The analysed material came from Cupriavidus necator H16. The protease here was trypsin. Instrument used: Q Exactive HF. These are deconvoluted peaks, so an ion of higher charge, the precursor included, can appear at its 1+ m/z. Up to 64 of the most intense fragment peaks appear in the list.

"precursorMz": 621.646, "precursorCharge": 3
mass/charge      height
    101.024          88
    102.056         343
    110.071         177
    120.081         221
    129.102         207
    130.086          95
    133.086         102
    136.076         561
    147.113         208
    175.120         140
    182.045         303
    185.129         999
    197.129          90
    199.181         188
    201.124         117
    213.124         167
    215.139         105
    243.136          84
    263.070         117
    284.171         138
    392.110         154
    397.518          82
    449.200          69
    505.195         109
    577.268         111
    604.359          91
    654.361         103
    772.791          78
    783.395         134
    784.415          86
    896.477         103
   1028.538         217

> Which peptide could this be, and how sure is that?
{"DM[Oxidation]EIISYVLEGELAHK": "near certain"}

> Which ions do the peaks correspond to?
136.08	immonium Y
102.06	immonium E
147.11	y1
129.10	y1-H2O
110.07	immonium H
392.11	b3
284.17	y2
783.40	y7
263.07	b2
505.20	b4
896.48	y8
654.36	y6
130.09	y1-NH3

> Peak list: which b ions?
b2, b3 and b4.

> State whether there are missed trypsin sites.
Missed cleavages: none.